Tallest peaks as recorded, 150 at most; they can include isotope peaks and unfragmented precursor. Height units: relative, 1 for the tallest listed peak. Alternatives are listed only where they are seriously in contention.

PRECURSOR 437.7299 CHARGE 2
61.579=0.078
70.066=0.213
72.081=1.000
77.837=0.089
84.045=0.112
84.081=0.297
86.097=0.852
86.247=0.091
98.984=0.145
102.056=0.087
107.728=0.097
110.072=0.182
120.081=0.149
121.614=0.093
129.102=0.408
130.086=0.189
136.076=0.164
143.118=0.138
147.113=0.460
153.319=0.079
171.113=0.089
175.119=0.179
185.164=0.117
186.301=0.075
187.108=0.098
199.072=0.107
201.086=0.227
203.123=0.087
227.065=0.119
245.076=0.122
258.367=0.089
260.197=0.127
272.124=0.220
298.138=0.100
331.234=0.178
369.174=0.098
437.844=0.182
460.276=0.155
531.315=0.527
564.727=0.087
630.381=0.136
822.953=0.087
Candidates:
1. EDVAEAIK	very high
Mods: none
Chemical formula: C37H63N9O15
Monoisotopic mass: 873.4444 Da
Mass error: +1.0 ppm
Intensity explained: 67%
Bond coverage: 6 of 7
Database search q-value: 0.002
Protein match: Formate dehydrogenase (ASPBRDRAFT_132104, A0A1L9UBY3)
Residues: 320-327
Taxon: Aspergillus brasiliensis
Measured neutral mass: 873.445 Da
Ion assignments: 147.113 y1; 260.197 y2; 331.234 y3; 460.276 y4; 531.315 y5; 630.381 y6; 245.076 b2; 129.102 y1-H2O; 130.086 y1-NH3; 227.065 b2-H2O; 102.056 a1; 143.118 int VA-CO; 171.113 int VA; 201.086 int AE; 272.124 int AEA; 72.081 Imm-V; 84.045 Imm-E-H2O; 84.081 Imm-K-NH3; 86.097 Imm-L/I

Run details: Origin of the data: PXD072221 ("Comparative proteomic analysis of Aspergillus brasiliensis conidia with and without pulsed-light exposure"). Sampled organism(s): Aspergillus brasiliensis CBS 101740. Conditions of this sample: strain: CBS 101740; material: conidia; treatment: pulsed light; dose: 1.24 J/cm2. Proteins were subjected to digestion with trypsin. Tandem mass spectra were obtained on Q Exactive HF.